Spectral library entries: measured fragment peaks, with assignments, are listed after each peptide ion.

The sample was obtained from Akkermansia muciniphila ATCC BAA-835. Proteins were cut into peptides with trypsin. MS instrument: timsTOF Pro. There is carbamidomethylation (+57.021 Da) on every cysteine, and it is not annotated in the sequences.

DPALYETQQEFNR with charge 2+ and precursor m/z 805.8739
-----
> 266.114	26 <b3-H2O>
> 282.179	18 <int PAL>
> 282.187	18
> 284.124	265 <b3>
> 289.161	24 <y2>
> 369.212	61 <a4>
> 379.198	14 <b4-H2O>
> 397.208	306 <b4>
> 436.230	70 <y3>
> 532.276	41 <a5>
> 560.270	217 <b5>
> 565.270	91 <y4>
> 661.319	17 <a6>
> 675.318	12 <y5-H2O>
> 689.311	169 <b6>
> 693.330	113 <y5>
> 772.347	15 <b7-H2O>
> 788.357	15
> 790.359	52 <b7>
> 803.369	26 <y6-H2O>
> 821.386	112 <y6>
> 900.400	15 <b8-H2O>
> 918.414	22 <b8>
> 922.436	149 <y7>
> 1033.462	20 <y8-H2O>
> 1046.466	13 <b9>
> 1051.475	218 <y8>
> 1196.521	14 <y9-H2O>
> 1214.543	222 <y9>
> 1215.504	14
> 1327.627	81 <y10>
> 1352.577	15
> 1398.667	31 <y11>
> 1477.703	26 <y12-H2O>
> 1495.718	69 <y12>
> 1497.741	14
> 1575.693	30
> 1592.719	160
> 1610.741	1000 <p>
> 1614.838	27
-----
Confidence: firm